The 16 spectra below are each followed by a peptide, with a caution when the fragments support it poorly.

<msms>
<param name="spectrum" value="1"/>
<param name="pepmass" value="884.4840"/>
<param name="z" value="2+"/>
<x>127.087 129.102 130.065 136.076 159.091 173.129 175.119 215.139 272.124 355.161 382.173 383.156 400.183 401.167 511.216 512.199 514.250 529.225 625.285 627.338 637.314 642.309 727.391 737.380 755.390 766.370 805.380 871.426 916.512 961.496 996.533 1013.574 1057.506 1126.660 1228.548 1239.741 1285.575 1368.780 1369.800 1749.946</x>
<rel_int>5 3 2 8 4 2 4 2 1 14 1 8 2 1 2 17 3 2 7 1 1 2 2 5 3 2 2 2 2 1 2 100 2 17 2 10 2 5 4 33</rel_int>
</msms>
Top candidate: QN[+0.9840]GVELLPGTNVTGVLR, 0.90
Modified residues: deamidation on N2
Chemical formula: C76H130N22O26
Bond coverage: 6 of 16
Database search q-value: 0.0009
Protein's organism: Pseudomonas aeruginosa
Order not fixed by the main ion series: Q1-V4, G9-L16
Marked peaks: 175.119 = y1+, 272.124 = internal N[+0.9840]GV, 382.173 = b4-H2O+, 383.156 = b4-NH3+, 400.183 = b4+, 401.167 = internal N[+0.9840]GVE, 511.216 = b5-H2O+, 512.199 = b5-NH3+, 529.225 = b5+, 625.285 = b6-NH3+, 642.309 = b6+, 737.380 = b7-H2O+, 755.390 = b7+, 916.512 = y9+, 1013.574 = y10+, 1126.660 = y11+, 1239.741 = y12+, 1368.780 = y13+

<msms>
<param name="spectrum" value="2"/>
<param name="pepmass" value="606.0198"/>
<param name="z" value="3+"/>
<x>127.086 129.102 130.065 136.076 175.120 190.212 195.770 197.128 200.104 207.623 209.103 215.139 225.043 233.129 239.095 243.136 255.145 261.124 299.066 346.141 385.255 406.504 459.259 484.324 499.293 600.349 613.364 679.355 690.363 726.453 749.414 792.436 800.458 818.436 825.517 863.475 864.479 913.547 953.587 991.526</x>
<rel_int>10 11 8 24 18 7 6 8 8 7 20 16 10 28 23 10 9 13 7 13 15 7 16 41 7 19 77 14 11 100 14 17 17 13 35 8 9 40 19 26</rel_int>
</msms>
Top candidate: AHLGK[+43.0058]ELAQVLEVLPR, 0.90
Modified residues: carbamylation on K5
Chemical formula: C81H138N24O23
Bond coverage: 10 of 15
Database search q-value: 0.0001
Protein's organism: Pseudomonas aeruginosa
Order not fixed by the main ion series: A1-H2, L3-E6, L14-P15
Marked peaks: 175.120 = y1+, 200.104 = internal AQ, 209.103 = b2+, 215.139 = internal EL-CO, 243.136 = internal EL, 255.145 = y2-NH3+, 385.255 = y3+, 484.324 = y4+, 600.349 = p-NH3+++, 613.364 = y5+, 679.355 = b6+, 726.453 = y6+, 792.436 = b7+, 825.517 = y7+, 863.475 = b8+, 864.479 = y15-NH3++, 953.587 = y8+, 991.526 = b9+

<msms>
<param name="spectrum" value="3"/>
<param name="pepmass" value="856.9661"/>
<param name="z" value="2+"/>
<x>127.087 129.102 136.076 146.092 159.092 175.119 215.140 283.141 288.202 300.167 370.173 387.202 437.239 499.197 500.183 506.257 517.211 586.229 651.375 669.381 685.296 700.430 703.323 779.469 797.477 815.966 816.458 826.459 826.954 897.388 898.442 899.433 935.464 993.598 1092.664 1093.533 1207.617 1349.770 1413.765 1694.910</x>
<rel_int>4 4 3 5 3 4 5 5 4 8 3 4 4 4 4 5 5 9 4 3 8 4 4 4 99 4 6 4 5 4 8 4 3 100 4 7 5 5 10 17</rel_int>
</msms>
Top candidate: QK[+43.0058]SM[+15.9949]SVPVPPLETLK, 0.40
Marked peaks: 129.102 = y1-H2O+, 215.140 = internal TL, 283.141 = b2-NH3+, 300.167 = b2+, 370.173 = b3-NH3+, 387.202 = b3+, 437.239 = internal PPLE, 517.211 = b4-NH3+, 651.375 = internal PPLETL, 700.430 = y6+, 779.469 = y7-H2O+, 797.477 = y7+, 898.442 = b8-H2O+, 899.433 = b8-NH3+, 993.598 = y9+, 1092.664 = y10+, 1093.533 = b10-NH3+, 1349.770 = y13-CH4SO+, 1413.765 = y13+

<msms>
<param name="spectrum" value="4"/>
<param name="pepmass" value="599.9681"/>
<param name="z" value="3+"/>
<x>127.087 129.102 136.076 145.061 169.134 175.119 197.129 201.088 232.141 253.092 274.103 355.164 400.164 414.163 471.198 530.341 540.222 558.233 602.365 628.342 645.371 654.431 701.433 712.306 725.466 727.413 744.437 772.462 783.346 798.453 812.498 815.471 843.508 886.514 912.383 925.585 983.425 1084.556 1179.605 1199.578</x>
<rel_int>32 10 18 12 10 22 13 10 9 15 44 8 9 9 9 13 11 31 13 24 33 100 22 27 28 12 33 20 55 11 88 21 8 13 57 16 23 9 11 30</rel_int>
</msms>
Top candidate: DHFASPGAEAAVDK[+43.0058]ALR, 0.90
Modified residues: carbamylation on K14
Chemical formula: C77H120N24O26
Bond coverage: 12 of 16
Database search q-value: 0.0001
Order not fixed by the main ion series: D1-H2, P6-G7, K14-L16
Marked peaks: 175.119 = y1+, 201.088 = internal AE, 253.092 = b2+, 355.164 = internal PGAE, 400.164 = b3+, 471.198 = b4+, 530.341 = y4+, 540.222 = b5-H2O+, 558.233 = b5+, 628.342 = y5-NH3+, 645.371 = y5+, 712.306 = b7+, 727.413 = y6-NH3+, 744.437 = y6+, 783.346 = b8+, 798.453 = y7-NH3+, 815.471 = y7+, 886.514 = y8+, 912.383 = b9+, 983.425 = b10+

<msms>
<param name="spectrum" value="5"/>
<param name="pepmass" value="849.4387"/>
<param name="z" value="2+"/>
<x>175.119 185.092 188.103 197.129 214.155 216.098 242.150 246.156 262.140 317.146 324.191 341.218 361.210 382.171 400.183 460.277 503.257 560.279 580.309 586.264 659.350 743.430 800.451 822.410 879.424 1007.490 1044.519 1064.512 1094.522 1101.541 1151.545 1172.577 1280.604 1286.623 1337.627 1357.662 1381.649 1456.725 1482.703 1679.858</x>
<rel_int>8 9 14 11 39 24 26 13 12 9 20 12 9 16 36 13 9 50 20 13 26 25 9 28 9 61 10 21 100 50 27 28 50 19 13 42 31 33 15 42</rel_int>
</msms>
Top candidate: QIVANAGD[+57.0215]EPSVVVDK, 0.45; QIVANAGDE[+57.0215]PSVVVDK, 0.30
Marked peaks, taking the likeliest candidate: 214.155 = a2+, 242.150 = b2+, 262.140 = y2+, 324.191 = b3-NH3+, 341.218 = b3+, 361.210 = y3+, 460.277 = y4+, 580.309 = b6-NH3+, 743.430 = y7+, 1044.519 = y9+, 1101.541 = y10+, 1172.577 = y11+, 1286.623 = y12+, 1357.662 = y13+, 1456.725 = y14+

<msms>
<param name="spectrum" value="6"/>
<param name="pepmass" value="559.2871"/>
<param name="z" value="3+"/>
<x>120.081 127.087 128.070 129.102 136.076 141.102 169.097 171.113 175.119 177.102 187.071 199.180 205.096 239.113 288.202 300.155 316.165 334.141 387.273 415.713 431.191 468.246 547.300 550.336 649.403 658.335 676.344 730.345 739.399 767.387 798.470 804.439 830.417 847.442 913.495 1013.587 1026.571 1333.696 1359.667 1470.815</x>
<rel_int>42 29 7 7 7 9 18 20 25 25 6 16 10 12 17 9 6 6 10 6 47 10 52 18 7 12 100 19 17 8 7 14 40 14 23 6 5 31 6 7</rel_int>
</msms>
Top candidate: LGEPAFDVK[+43.0058]EC[+57.0215]VLR, 0.90
Modified residues: carbamylation on K9 and carbamidomethylation on C11
Chemical formula: C73H118N20O23S
Bond coverage: 10 of 13
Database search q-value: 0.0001
Protein's organism: Pseudomonas aeruginosa
Order not fixed by the main ion series: L1-G2, P4-A5, F6-D7
Marked peaks: 120.081 = imm. F, 141.102 = internal PA-CO, 169.097 = internal PA, 171.113 = b2+, 175.119 = y1+, 187.071 = internal GE, 288.202 = y2+, 300.155 = b3+, 316.165 = internal PAF, 334.141 = internal AFD, 387.273 = y3+, 415.713 = y6-NH3++, 431.191 = internal PAFD, 468.246 = b5+, 547.300 = y4+, 658.335 = y5-H2O+, 676.344 = y5+, 730.345 = b7+, 830.417 = y6-NH3+, 847.442 = y6+, 1359.667 = y11-NH3+

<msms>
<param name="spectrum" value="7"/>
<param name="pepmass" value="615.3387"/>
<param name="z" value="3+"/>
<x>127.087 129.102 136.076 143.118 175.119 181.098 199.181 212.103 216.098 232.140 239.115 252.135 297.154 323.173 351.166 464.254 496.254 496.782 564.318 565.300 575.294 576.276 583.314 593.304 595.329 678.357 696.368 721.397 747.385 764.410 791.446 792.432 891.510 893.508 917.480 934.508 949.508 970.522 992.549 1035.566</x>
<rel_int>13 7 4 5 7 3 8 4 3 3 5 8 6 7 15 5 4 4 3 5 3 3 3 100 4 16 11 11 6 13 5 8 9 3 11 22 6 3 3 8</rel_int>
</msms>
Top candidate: QPAALTNLTGIK[+43.0058]PTYGR, 0.90
Modified residues: carbamylation on K12
Chemical formula: C81H134N24O25
Bond coverage: 9 of 16
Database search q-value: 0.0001
Protein's organism: Pseudomonas aeruginosa
Order not fixed by the main ion series: Q1-A3, A4-N7, G10-I11, T14-Y15
Marked peaks: 136.076 = imm. Y, 175.119 = y1+, 216.098 = internal TN, 232.140 = y2+, 297.154 = b3+, 351.166 = b4-NH3+, 464.254 = b5-NH3+, 496.254 = y4+, 564.318 = b6-H2O+, 565.300 = b6-NH3+, 575.294 = y5-H2O+, 576.276 = y5-NH3+, 593.304 = y5+, 678.357 = b7-H2O+, 696.368 = b7+, 747.385 = y6-NH3+, 764.410 = y6+, 791.446 = b8-H2O+, 792.432 = b8-NH3+, 917.480 = y8-NH3+, 934.508 = y8+, 949.508 = b10-H2O+, 1035.566 = y9+

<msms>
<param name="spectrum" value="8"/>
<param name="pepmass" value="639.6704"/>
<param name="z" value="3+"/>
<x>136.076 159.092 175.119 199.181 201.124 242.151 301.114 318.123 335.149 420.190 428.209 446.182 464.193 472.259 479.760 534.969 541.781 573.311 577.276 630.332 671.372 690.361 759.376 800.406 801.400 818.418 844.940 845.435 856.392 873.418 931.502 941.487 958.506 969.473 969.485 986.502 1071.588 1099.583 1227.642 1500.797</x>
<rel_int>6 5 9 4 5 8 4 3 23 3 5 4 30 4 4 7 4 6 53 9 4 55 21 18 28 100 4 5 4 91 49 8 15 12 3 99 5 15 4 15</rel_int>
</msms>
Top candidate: RK[+43.0058]GSTGENLLQLLEC[+57.0215]R, 0.90
Modified residues: carbamylation on K2 and carbamidomethylation on C15
Chemical formula: C78H137N27O27S
Bond coverage: 12 of 15
Protein's organism: Pseudomonas aeruginosa
Order not fixed by the main ion series: R1-S4
Marked peaks: 175.119 = y1+, 242.151 = internal LQ, 301.114 = internal GEN, 318.123 = y2-NH3+, 335.149 = y2+, 428.209 = b8-H2O++, 446.182 = y3-H2O+, 464.193 = y3+, 472.259 = b4+, 541.781 = b10-NH3++, 573.311 = b5+, 577.276 = y4+, 630.332 = b6+, 690.361 = y5+, 759.376 = b7+, 800.406 = y6-H2O+, 818.418 = y6+, 856.392 = b8-NH3+, 873.418 = b8+, 931.502 = y7+, 958.506 = a9+, 969.473 = b9-NH3+, 986.502 = b9+, 1071.588 = a10+, 1099.583 = b10+, 1227.642 = b11+

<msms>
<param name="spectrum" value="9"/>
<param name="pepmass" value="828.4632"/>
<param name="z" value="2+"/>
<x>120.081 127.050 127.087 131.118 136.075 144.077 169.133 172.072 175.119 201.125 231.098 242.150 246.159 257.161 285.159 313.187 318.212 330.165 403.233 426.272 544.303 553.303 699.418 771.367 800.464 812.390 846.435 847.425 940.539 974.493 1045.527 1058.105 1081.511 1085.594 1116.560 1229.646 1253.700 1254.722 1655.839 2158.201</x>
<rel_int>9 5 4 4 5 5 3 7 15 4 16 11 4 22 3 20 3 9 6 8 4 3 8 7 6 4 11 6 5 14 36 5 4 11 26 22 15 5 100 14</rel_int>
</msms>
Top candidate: LQALLAAQGGELSVER via the M+1 peak, 0.99
Modified residues: none
Chemical formula: C71H123N21O24
Bond coverage: 9 of 15
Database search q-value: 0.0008
Order not fixed by the main ion series: L1-Q2, G9-S13, V14-E15
Marked peaks: 175.119 = y1+, 242.150 = b2+, 313.187 = b3+, 330.165 = internal ELS, 403.233 = y3+, 426.272 = b4+, 846.435 = y8+, 974.493 = y9+, 1045.527 = y10+, 1116.560 = y11+, 1229.646 = y12+

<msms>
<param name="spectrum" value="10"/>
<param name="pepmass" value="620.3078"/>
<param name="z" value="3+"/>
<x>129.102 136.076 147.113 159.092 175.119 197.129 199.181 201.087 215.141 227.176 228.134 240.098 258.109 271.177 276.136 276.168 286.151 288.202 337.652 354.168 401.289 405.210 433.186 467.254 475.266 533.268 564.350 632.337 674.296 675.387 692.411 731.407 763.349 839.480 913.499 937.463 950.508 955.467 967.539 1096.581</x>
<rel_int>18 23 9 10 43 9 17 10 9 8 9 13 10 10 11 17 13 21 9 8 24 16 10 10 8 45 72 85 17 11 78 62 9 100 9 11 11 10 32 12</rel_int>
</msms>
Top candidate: NK[+43.0058]M[+15.9949]TGTAEQFQYILR, 0.70; [+43.0058]-NKM[+15.9949]TGTAEQFQYILR, 0.20
Marked peaks, taking the likeliest candidate: 136.076 = imm. Y, 175.119 = y1+, 199.181 = internal IL-CO, 201.087 = internal AE, 227.176 = internal IL, 240.098 = internal EQ-H2O, 258.109 = internal EQ, 271.177 = y2-NH3+, 276.136 = internal QF, 286.151 = b2+, 288.202 = y2+, 337.652 = b6-H2O++, 401.289 = y3+, 433.186 = b3+, 564.350 = y4+, 674.296 = b6-H2O+, 675.387 = y5-NH3+, 692.411 = y5+, 763.349 = b7+, 839.480 = y6+, 950.508 = y7-NH3+, 967.539 = y7+, 1096.581 = y8+

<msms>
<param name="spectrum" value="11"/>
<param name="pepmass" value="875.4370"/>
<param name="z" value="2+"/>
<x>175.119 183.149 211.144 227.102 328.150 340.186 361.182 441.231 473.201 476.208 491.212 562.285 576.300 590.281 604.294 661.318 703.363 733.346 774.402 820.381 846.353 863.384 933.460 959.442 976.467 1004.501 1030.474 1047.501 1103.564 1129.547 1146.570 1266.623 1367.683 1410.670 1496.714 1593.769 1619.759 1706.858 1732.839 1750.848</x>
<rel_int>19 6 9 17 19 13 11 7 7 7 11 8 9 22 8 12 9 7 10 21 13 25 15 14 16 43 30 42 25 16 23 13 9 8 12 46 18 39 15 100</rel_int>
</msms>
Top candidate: IPETYVALSK[+43.0058]EDADR, 0.40
Marked peaks: 175.119 = y1+, 183.149 = a2+, 211.144 = b2+, 227.102 = internal PE, 328.150 = internal PET, 340.186 = b3+, 361.182 = y3+, 441.231 = b4+, 476.208 = y4+, 491.212 = internal PETY, 576.300 = a5+, 590.281 = internal PETYV, 604.294 = b5+, 661.318 = internal PETYVA, 703.363 = b6+, 774.402 = b7+, 846.353 = y7-NH3+, 863.384 = y7+, 959.442 = y8-NH3+, 976.467 = y8+, 1030.474 = y9-NH3+, 1047.501 = y9+, 1129.547 = y10-NH3+, 1146.570 = y10+, 1410.670 = y12+, 1619.759 = y14-NH3+

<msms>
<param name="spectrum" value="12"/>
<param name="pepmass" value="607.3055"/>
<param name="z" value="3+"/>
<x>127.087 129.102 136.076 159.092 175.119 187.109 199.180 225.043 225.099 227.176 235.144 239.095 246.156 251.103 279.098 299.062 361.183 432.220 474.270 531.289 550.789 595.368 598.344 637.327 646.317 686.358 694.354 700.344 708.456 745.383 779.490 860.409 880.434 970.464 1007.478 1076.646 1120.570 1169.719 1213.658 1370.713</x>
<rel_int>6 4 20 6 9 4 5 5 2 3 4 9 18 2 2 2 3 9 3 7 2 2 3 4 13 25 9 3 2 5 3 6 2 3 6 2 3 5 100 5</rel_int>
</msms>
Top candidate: YDK[+43.0058]LHLFDVDVADAR, 0.90
Modified residues: carbamylation on K3
Chemical formula: C81H122N22O26
Bond coverage: 12 of 14
Order not fixed by the main ion series: Y1-D2, L4-H5
Marked peaks: 136.076 = imm. Y, 175.119 = y1+, 246.156 = y2+, 251.103 = a2+, 279.098 = b2+, 361.183 = y3+, 432.220 = y4+, 531.289 = y5+, 646.317 = y6+, 700.344 = b5+, 745.383 = y7+, 860.409 = y8+, 1007.478 = y9+, 1120.570 = y10+, 1370.713 = y12+

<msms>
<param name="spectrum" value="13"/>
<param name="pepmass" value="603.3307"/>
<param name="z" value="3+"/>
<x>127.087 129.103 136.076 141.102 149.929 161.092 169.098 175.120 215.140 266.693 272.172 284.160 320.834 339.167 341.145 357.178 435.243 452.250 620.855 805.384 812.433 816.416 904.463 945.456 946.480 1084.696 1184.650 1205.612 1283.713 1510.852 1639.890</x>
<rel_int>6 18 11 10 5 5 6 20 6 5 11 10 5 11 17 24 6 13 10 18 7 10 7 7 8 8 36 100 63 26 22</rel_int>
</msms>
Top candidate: APENIVSGNEK[+43.0058]VVRPR, 0.25
Marked peaks: 141.102 = a2+, 169.098 = b2+, 175.120 = y1+, 272.172 = y2+, 339.167 = internal ENI-H2O, 341.145 = internal PEN, 357.178 = internal ENI, 1184.650 = y10+, 1283.713 = y11+, 1510.852 = y13+, 1639.890 = y14+

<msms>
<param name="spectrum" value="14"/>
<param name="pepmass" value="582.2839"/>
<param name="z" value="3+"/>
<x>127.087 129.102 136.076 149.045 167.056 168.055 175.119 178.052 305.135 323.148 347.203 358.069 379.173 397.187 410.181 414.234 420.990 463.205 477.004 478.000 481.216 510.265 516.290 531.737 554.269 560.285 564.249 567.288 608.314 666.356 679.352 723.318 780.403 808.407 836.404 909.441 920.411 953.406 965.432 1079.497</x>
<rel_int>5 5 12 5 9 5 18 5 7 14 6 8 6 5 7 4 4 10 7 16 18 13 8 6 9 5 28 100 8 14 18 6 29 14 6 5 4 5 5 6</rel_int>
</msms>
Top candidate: AGGK[+43.0058]HNDLENVGYTAR, 0.85
Modified residues: carbamylation on K4
Chemical formula: C72H113N25O26
Bond coverage: 8 of 15
Protein's organism: Pseudomonas aeruginosa
Order not fixed by the main ion series: A1-D7, T14-A15
Marked peaks: 136.076 = imm. Y, 175.119 = y1+, 347.203 = y3+, 510.265 = y4+, 531.737 = b10-NH3++, 567.288 = y5+, 666.356 = y6+, 723.318 = b7+, 780.403 = y7+, 808.407 = a8+, 836.404 = b8+, 909.441 = y8+, 1079.497 = b10+

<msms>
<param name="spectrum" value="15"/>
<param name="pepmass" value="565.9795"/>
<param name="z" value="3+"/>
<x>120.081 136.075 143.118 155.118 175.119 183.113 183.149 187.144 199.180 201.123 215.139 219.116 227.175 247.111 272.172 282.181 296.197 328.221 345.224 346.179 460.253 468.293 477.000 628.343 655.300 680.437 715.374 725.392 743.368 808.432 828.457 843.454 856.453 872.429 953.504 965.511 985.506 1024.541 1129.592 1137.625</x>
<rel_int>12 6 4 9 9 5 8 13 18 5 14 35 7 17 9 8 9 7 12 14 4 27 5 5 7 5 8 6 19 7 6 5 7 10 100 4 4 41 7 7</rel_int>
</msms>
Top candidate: LIGLANQIM[+15.9949]EQPVPR via the M+1 peak, 0.98
Modified residues: oxidation on M9
Chemical formula: C74H127N21O22S
Bond coverage: 7 of 14
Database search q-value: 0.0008
Protein's organism: Pseudomonas aeruginosa
Order not fixed by the main ion series: G3-Q7, E10-Q11, P12-V13
Marked peaks: 175.119 = y1+, 199.180 = a2+, 227.175 = b2+, 272.172 = y2+, 468.293 = y4+, 725.392 = y6+, 808.432 = y7-CH4SO+, 872.429 = y7+, 953.504 = b9-NH3+, 985.506 = y8+

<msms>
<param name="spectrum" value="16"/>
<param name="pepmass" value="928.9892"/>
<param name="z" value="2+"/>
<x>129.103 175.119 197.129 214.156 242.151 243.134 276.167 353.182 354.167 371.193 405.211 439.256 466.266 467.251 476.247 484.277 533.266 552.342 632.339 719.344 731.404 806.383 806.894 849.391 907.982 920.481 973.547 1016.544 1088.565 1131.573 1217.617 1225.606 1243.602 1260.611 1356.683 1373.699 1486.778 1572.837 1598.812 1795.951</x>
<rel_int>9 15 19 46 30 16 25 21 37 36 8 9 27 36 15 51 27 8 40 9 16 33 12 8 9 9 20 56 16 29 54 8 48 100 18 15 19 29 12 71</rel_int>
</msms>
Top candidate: QIELIEDGGK[+43.0058]VVQETR, 0.90
Modified residues: carbamylation on K10
Chemical formula: C78H133N23O29
Bond coverage: 12 of 15
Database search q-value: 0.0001
Protein's organism: Pseudomonas aeruginosa
Order not fixed by the main ion series: Q1-I2, G8-K10
Marked peaks: 175.119 = y1+, 214.156 = a2+, 242.151 = b2+, 243.134 = internal IE, 276.167 = y2+, 353.182 = b3-H2O+, 354.167 = b3-NH3+, 371.193 = b3+, 405.211 = y3+, 466.266 = b4-H2O+, 467.251 = b4-NH3+, 484.277 = b4+, 533.266 = y4+, 632.339 = y5+, 731.404 = y6+, 920.481 = p-NH3++, 1016.544 = y9+, 1131.573 = y10+, 1243.602 = y11-NH3+, 1260.611 = y11+, 1356.683 = y12-NH3+, 1373.699 = y12+, 1486.778 = y13+, 1598.812 = y14-NH3+

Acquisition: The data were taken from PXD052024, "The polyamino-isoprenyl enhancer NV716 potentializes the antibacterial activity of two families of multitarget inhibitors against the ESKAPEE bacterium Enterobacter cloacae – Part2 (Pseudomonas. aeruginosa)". Sampled organism(s): Pseudomonas aeruginosa BWHPSA046. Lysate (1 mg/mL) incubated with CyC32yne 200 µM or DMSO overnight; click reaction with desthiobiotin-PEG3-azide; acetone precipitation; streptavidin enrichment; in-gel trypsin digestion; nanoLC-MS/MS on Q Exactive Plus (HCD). The protease used was trypsin. Note that the instrument was Q Exactive Plus. The peak lists were processed by MaxQuant, which moves fragments of known charge to their 1+ m/z.